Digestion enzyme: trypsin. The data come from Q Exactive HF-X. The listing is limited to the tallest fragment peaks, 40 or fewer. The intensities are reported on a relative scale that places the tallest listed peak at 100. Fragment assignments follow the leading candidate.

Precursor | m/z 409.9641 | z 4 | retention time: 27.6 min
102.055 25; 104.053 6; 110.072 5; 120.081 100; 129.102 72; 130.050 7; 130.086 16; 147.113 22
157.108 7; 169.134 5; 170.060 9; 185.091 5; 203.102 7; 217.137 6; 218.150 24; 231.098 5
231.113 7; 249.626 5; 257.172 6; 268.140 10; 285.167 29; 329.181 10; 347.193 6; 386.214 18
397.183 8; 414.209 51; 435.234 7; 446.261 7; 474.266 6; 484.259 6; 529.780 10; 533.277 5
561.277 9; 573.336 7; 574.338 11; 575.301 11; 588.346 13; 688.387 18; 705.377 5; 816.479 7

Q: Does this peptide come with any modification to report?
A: No, nothing to report.

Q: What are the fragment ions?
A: 102.055 E immonium, 104.053 M immonium, 120.081 F immonium, 129.102 y1-H2O, 130.086 y1-NH3, 147.113 y1, 218.150 y2, 257.172 a2, 268.140 b2-NH3, 285.167 b2, 329.181 y3-H2O, 347.193 y3, 386.214 a3, 397.183 b3-NH3, 414.209 b3, 446.261 y4, 474.266 y8++, 529.780 y9-H2O++, 561.277 b4, 575.301 y5, 688.387 y6, 816.479 y7

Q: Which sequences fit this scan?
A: {"RQEFEMKIEVEAK": "almost certain, 99%"}

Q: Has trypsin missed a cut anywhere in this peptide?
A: Cleavage was missed after R1 and K7, for a total of 2.

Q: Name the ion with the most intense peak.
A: The peak at m/z 120.081 belongs to F immonium, i.e. the immonium ion of phenylalanine.